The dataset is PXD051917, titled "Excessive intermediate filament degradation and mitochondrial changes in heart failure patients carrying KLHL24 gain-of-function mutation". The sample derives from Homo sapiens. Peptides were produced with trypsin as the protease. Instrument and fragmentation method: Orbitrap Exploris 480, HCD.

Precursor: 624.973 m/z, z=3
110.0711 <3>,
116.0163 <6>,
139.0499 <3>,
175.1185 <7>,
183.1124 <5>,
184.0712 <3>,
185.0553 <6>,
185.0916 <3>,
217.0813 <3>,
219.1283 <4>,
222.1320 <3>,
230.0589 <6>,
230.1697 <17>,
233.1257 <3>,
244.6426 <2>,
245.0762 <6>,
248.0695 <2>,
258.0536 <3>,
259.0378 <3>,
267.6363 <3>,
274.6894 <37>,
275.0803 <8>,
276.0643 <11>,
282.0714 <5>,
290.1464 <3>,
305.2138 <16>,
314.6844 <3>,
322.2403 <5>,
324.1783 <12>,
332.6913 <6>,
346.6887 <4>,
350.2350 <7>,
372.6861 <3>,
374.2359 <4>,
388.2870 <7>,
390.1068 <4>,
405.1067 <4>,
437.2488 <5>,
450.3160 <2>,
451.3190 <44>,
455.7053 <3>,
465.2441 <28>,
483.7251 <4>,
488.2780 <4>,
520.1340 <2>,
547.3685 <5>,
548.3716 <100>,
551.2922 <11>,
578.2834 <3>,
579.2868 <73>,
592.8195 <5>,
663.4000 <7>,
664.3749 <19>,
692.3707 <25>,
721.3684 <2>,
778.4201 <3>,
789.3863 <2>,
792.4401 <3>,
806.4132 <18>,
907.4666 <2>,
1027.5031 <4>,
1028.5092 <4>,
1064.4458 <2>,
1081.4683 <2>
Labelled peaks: y(1) +K(tmtpro) = 451.32, y(2) +P = 548.37, y(2)^2+ = 274.69, y(3) +D = 663.40, y(4) +E = 792.44, y(5) +D = 907.47, b(1) +(tmtpro)-C(cam) = 465.24, b(2) +N = 579.29, b(3) +I = 692.37, b(4) +N = 806.41, b(6) +C(cam)D = 1081.47, b(4)-17 = 789.39, b(6)-17 = 1064.45, a(1) = 437.25, a(2) = 551.29, a(3) = 664.37, a(4) = 778.42, int(DE-28) = 217.08, int(DE) = 245.08, int(C(cam)D-28) = 248.07, int(NC(cam)) = 275.08, int(C(cam)D) = 276.06, int(NC(cam)D) = 390.11, int(C(cam)DE) = 405.11, int(C(cam)DED) = 520.13, cleaved tag = 305.21
Call: (tmtpro)-C(cam)NINC(cam)DEDPK(tmtpro) 99%
Modified residues: a TMTpro tag on the N-terminus, carbamidomethylation on C1, carbamidomethylation on C5 and a TMTpro tag on K10
Formula: C64[13C]14H127N17[15N]4O27S2
Calculated mass: 1871.9003 Da
Protein's organism: Homo sapiens
Residues the ladder does not order: none